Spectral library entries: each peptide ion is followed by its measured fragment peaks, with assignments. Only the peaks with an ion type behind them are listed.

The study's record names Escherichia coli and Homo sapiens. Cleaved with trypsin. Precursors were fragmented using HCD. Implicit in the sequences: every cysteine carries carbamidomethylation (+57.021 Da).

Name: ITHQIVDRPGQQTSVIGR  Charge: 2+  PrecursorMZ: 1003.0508
```text
[110.07]=375 (imm(H));
[112.09]=112 (imm(R-NH3));
[158.09]=77 (y1-NH3);
[175.12]=364 (y1);
[232.14]=78 (y2);
[266.12]=201 (internal HQ);
[334.19]=93 (b3-H2O);
[345.23]=77 (y3);
[352.20]=180 (b3);
[367.18]=82 (internal THQ);
[480.26]=330 (b4);
[593.34]=185 (b5);
[599.84]=999 (y11++);
[692.41]=98 (b6);
[807.44]=387 (b7);
[827.46]=77 (y15++);
[887.48]=131 (b16++);
[963.54]=153 (b8);
[994.05]=325 (precursor-H2O++);
[994.55]=528 (precursor-NH3++);
[1042.57]=494 (y10);
[1181.65]=158 (y11-NH3);
[1198.67]=361 (y11);
[1296.67]=123 (y12-NH3);
[1395.73]=116 (y13-NH3);
[1508.83]=80 (y14-NH3);
[1830.98]=69 (b17)
```
Certainty: 99%